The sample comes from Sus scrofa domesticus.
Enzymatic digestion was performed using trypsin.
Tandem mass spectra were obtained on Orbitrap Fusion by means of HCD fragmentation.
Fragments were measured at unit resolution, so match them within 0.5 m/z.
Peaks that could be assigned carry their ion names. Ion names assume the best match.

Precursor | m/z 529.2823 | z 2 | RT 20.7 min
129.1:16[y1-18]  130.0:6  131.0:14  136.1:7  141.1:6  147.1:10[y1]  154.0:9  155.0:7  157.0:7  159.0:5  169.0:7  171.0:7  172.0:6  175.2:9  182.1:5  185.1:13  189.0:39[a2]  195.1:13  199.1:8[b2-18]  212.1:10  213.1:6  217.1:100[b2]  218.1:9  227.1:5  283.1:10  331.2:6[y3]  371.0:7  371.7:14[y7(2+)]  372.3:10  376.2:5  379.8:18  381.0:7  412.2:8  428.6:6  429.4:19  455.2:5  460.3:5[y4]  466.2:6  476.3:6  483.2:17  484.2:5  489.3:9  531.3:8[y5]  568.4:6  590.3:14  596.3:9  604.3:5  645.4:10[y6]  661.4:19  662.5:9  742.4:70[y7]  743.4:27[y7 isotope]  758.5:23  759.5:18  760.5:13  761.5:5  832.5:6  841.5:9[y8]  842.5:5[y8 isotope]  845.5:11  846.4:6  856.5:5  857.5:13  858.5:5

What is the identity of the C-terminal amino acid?
Lysine (K).

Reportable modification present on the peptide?
None.

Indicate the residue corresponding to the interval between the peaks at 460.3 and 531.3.
Spacing 71.0 -> alanine (A), residue mass 71.0.

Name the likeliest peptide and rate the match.
SEVPNAEALK
Posterior probability: 0.99
Alternatives: -

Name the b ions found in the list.
b2.

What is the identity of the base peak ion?
The annotation at m/z 217.1 is b2, which stands for the first 2 residues (SE), charge 1+.